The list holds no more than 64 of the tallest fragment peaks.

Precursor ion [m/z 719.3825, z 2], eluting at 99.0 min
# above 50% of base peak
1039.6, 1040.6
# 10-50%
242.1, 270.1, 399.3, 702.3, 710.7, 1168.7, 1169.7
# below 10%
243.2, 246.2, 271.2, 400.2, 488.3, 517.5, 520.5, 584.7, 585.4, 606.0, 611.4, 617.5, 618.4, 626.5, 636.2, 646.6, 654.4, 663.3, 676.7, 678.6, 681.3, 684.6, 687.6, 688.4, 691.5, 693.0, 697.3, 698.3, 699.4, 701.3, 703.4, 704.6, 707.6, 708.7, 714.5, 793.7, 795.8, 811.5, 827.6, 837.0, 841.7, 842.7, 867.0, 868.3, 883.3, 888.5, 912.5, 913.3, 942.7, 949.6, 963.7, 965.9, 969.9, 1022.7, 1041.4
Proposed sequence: (+57.02)-VIEPDLPELEAR, 0.65
Measured neutral mass: 1436.750 Da
Marked peaks: 242.1 a2, 246.2 y2, 270.1 b2, 399.3 b3, 400.2 b3 13C, 488.3 y4, 611.4 b5, 617.5 y5, 710.7 p-H2O++, 714.5 y6, 827.6 y7, 1022.7 y9-NH3, 1039.6 y9, 1040.6 y9 13C, 1168.7 y10, 1169.7 y10 13C

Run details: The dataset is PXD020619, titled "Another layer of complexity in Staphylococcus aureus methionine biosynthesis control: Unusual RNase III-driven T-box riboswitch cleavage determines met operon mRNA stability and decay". organism=Staphylococcus aureus subsp. aureus str. Newman. The digesting enzyme was trypsin. Fragment ions were generated by CID. Fragment tolerance: 0.5 m/z.